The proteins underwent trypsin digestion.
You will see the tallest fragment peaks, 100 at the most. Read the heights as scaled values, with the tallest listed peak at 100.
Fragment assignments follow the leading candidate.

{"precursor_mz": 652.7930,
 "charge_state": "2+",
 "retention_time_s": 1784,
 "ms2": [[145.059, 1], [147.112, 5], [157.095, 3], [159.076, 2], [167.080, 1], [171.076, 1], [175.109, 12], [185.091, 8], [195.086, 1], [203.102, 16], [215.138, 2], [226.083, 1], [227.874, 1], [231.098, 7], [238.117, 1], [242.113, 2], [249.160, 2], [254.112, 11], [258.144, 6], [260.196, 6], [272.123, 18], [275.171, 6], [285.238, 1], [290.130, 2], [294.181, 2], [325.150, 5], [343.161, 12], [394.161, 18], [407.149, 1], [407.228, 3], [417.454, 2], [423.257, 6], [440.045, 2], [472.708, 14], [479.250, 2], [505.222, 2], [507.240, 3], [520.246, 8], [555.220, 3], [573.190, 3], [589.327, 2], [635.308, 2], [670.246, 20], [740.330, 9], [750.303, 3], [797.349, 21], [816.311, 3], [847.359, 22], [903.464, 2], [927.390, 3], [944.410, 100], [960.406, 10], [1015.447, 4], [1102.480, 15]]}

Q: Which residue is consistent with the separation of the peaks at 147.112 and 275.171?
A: With a residue mass of 128.059, glutamine (Q) matches the gap of 128.059.

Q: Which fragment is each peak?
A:
147.112: y1
275.171: y2
505.222: y4
750.303: y6
847.359: y7
944.410: y8
472.708: y8²⁺
1015.447: y9
1102.480: y10
203.102: b2
290.130: b3
258.144: y2-NH3
927.390: y8-NH3
185.091: b2-H2O
272.123: b3-H2O
343.161: b4-H2O
175.109: a2
159.076: internal SA
555.220: internal PPNMD
573.190: internal PNMDD
670.246: internal PPNMDD

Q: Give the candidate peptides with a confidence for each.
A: TTSAPPNMDDQK
Match confidence: 99%
Likely also present: SGGGSYGGYGGSSGR (2+, m/z 653.28): b2 145.059, y6 520.246, y8 740.330, y9 797.349, y10 960.406